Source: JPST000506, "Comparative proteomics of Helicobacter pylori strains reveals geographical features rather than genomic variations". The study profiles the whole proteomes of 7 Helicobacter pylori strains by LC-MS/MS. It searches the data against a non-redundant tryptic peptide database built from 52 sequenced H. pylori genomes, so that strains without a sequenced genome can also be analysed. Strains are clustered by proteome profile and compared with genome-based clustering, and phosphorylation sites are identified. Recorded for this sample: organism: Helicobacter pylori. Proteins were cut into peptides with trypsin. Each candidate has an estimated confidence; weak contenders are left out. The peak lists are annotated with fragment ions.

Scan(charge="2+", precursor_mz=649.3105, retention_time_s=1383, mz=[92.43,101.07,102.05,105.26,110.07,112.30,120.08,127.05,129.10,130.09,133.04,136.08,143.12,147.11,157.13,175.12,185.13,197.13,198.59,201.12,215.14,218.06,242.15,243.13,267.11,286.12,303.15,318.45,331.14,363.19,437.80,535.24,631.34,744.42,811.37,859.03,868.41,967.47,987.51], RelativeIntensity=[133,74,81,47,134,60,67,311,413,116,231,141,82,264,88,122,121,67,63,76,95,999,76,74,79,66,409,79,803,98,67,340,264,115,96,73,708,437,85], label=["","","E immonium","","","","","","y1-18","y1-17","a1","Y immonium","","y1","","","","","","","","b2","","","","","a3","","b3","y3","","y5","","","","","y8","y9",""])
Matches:
#1 C[+57.0215]GIVGYIGDSEK, confident
Mass error: +3.4 ppm
Matched intensity: 66%
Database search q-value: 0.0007
Stretches of unproven order: C1-G2, G5-I7, G8-D9, S10-E11